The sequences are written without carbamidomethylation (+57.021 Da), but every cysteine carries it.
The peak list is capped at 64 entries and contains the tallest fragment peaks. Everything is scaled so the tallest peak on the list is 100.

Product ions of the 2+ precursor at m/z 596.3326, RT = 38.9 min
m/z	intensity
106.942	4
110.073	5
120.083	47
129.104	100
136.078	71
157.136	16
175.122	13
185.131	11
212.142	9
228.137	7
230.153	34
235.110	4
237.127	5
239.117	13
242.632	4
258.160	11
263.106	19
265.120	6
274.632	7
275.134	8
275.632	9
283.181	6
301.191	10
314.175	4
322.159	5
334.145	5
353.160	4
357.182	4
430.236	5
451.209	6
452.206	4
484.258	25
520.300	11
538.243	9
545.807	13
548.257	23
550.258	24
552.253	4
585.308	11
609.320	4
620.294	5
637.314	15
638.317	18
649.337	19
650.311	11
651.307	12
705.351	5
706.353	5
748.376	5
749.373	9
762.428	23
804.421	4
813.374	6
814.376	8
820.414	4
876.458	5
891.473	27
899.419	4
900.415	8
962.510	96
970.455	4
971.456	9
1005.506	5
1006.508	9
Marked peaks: 175.122 y1, 212.142 b2-H2O, 230.153 b2, 283.181 b3-H2O, 301.191 b3, 314.175 internal AEL, 430.236 b4, 520.300 y4, 545.807 y9 2+, 649.337 y5, 762.428 y6, 891.473 y7, 962.510 y8
Proposed peptide: TKAELETMIR
Estimated confidence: 99%
Formula: C50H90N14O17S | Error: +14.9 ppm | Backbone bonds with an ion: 7 of 9 | Protein: Mannose-6-phosphate isomerase (manA, A0AAW9JL77) | Protein positions: 135-144 | Species: Carnobacterium maltaromaticum | Observed mass: 1190.651 Da | Residues the ladder does not order: T7-I9

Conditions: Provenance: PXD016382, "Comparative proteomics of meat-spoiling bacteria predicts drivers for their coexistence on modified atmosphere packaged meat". Sample conditions: material: bacterial cells; medium: meat simulation medium; time: exponential growth phase. enzyme=trypsin. Data were collected with HCD fragmentation on Q Exactive HF-X.